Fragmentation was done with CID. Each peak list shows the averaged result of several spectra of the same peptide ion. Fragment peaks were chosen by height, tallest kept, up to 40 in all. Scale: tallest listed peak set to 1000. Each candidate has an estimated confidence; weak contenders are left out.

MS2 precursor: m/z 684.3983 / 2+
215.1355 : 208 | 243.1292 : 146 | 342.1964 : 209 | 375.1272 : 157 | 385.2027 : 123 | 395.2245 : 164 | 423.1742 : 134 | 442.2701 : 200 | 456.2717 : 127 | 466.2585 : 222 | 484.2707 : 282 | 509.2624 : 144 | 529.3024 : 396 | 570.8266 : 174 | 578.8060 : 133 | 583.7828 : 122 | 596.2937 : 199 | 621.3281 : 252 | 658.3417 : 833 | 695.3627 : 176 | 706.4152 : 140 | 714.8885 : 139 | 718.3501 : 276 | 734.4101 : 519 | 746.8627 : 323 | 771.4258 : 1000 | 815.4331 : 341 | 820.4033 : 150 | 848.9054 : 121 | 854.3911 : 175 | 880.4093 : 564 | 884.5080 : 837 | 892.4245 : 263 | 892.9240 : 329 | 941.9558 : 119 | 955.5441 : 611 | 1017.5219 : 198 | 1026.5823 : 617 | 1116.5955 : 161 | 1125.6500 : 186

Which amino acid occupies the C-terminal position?
That is arginine (R).

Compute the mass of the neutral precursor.
In daltons, 1366.782, from (m/z − 1.00728) × 2.

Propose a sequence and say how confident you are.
{"ELVAALLESPGIR": "firm, 99%"}

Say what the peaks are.
442.2701: y4, 529.3024: y5, 658.3417: y6, 771.4258: y7, 884.5080: y8, 955.5441: y9, 1026.5823: y10, 1125.6500: y11, 243.1292: b2, 342.1964: b3, 484.2707: b5, 395.2245: b4-H2O, 466.2585: b5-H2O, 215.1355: a2, 456.2717: a5